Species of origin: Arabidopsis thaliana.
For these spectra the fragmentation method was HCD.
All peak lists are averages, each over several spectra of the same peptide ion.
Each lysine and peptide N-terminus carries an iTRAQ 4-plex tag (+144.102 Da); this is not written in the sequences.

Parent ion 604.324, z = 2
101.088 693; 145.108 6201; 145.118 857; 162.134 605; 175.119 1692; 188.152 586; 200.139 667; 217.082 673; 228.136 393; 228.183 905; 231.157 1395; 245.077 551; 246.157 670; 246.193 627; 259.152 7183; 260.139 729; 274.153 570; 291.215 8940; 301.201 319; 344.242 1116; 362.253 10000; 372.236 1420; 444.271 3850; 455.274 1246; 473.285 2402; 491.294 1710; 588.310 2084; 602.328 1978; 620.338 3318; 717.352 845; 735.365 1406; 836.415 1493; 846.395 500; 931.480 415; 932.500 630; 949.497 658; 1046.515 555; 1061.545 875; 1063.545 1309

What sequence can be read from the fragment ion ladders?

The precursor ion at m/z 604.324 carries charge 2+, so its neutral mass is 1206.633 Da.

y series (read from the C-terminus; start 19.018, water plus a proton):
y1 291.215: +272.197 = K(+144.10)
y2 362.253: +71.038 = A
y3 491.294: +129.041 = E
y4 620.338: +129.044 = E
y5 735.365: +115.027 = D
y6 836.415: +101.050 = T
y7 949.497: +113.082 = L/I
Taking the last y ion from MH+ leaves 258.14 = N with the terminal +144.10

In the b series, reading runs from the N-terminus and begins at a proton (1.007):
b1 259.152: +258.145 = N with the terminal +144.10
b2 372.236: +113.084 = L/I
b3 473.285: +101.049 = T
b4 588.310: +115.025 = D
b5 717.352: +129.042 = E
b6 846.395: +129.043 = E
Delta (MH+ - H2O - last b): 343.24 = possibly A + K(+144.10) (order not shown)

The matched peptide reads NLTDEEAK and has a calculated mass of 1206.634 Da. The ladders do not distinguish L from I.

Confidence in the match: 99%
Peak annotations:
m/z 362.25: y2
m/z 291.22: y1
m/z 259.15: b1
m/z 145.11: cleaved tag
m/z 620.34: y4
m/z 473.29: b3
m/z 588.31: b4
m/z 602.33: y4-18
m/z 491.29: y3
m/z 836.42: y6
m/z 372.24: b2
m/z 735.37: y5
m/z 231.16: a1
m/z 455.27: b3-18
m/z 344.24: a2
m/z 717.35: b5
m/z 217.08: TD internal
m/z 949.50: y7
m/z 245.08: DE internal
m/z 846.40: b6
m/z 931.48: y7-18